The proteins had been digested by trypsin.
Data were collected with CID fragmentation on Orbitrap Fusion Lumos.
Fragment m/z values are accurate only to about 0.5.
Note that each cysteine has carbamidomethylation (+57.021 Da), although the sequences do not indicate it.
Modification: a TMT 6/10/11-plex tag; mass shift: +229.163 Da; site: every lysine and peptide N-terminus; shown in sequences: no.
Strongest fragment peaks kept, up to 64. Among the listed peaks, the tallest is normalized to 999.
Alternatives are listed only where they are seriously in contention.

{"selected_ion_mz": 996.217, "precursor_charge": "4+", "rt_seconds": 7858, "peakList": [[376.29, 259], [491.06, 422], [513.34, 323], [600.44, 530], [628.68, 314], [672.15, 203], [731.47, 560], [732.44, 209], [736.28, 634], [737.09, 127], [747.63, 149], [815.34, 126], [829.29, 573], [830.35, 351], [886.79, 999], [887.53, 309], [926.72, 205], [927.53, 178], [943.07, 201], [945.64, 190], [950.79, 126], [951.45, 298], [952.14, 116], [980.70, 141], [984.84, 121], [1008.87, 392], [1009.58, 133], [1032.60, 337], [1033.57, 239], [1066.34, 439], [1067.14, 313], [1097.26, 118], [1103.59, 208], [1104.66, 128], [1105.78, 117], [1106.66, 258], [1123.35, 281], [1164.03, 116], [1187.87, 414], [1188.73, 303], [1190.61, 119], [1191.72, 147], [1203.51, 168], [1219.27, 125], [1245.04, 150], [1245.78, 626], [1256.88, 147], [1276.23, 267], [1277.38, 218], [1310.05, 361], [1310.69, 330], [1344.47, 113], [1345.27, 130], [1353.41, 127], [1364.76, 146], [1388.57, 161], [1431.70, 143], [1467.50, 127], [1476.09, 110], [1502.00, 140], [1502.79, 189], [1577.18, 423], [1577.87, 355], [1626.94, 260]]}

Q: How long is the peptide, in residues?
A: 31 residues in total.

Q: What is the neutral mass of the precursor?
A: Neutral mass: 3980.839 Da; formula: (m/z − 1.00728) × 4.

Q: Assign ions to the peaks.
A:
376.29 → y1
513.34 → y2
600.44 → y3
731.47 → y4
945.64 → y6
1032.60 → y7
1103.59 → y8
1190.61 → y9
1364.76 → y11
747.63 → y12^2
926.72 → y15^2
1256.88 → y20^2
1502.00 → y24^2
980.70 → b7
491.06 → b7^2
628.68 → b9^2
672.15 → b10^2
736.28 → b11^2
829.29 → b12^2
886.79 → b13^2
1008.87 → b15^2
1066.34 → b16^2
1123.35 → b17^2
1187.87 → b18^2
1245.04 → b19^2
1310.05 → b20^2
1353.41 → b21^2
1476.09 → b24^2
1577.18 → b26^2
732.44 → y4 M+1
1033.57 → y7 M+1
1104.66 → y8 M+1

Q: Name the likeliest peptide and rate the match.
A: VLLRPGDFQSQWDEDDNEDESSSASDVMSHK
How sure: 0.99